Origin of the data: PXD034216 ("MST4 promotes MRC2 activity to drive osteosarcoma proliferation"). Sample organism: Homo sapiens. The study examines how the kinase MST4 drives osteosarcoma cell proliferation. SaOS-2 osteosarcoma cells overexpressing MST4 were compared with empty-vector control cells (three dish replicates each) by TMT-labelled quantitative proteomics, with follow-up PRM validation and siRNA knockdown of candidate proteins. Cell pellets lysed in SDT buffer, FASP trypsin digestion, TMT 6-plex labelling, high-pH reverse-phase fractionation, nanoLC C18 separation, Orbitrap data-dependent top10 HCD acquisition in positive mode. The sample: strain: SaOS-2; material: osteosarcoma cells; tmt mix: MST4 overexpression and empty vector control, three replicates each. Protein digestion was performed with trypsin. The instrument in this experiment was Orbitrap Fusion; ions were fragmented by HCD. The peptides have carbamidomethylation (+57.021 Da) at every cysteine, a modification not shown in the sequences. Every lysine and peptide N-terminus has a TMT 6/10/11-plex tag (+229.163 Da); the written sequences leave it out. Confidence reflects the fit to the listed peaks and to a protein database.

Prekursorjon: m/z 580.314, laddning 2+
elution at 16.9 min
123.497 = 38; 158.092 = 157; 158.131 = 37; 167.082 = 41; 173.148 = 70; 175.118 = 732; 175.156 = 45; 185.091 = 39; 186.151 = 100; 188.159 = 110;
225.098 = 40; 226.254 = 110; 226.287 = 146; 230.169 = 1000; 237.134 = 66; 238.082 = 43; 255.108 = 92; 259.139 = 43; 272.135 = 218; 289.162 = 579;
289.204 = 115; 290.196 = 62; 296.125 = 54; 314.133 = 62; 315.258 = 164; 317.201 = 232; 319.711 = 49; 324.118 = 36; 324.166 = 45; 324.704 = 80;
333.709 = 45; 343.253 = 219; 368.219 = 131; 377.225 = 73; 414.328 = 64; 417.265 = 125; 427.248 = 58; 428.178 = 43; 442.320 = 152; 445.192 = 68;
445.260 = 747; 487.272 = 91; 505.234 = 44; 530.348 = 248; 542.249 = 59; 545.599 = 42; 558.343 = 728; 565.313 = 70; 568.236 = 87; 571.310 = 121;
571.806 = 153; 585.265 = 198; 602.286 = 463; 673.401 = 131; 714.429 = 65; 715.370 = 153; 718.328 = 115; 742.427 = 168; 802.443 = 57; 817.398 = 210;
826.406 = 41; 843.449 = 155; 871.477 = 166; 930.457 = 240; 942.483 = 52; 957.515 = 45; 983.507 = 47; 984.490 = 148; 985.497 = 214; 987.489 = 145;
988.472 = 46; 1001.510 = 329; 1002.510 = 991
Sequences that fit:
- SQLPSENR - high, 99%
Modifications: only the fixed ones
Calculated mass: 1158.6196 Da
Bond coverage: 7 of 7
Organism: Homo sapiens
Residues whose order the peaks leave open: none
Peaks accounted for:
y1-17: 158.092
internal-PS-18: 167.082
y1: 175.118
internal-PS: 185.091
tag ion: 230.169
y2-17: 272.135
y2: 289.162
a1: 289.204
internal-PSE-18: 296.125
internal-PSE: 314.133
b1: 317.201
a2: 417.265
b2-18: 427.248
internal-PSEN: 428.178
b2: 445.260
y4: 505.234
a3: 530.348
b3: 558.343
parent-18^2: 571.310
parent-17^2: 571.806
y5-17: 585.265
y5: 602.286
a5: 714.429
y6: 715.370
b5: 742.427
y7-17: 826.406
b6: 871.477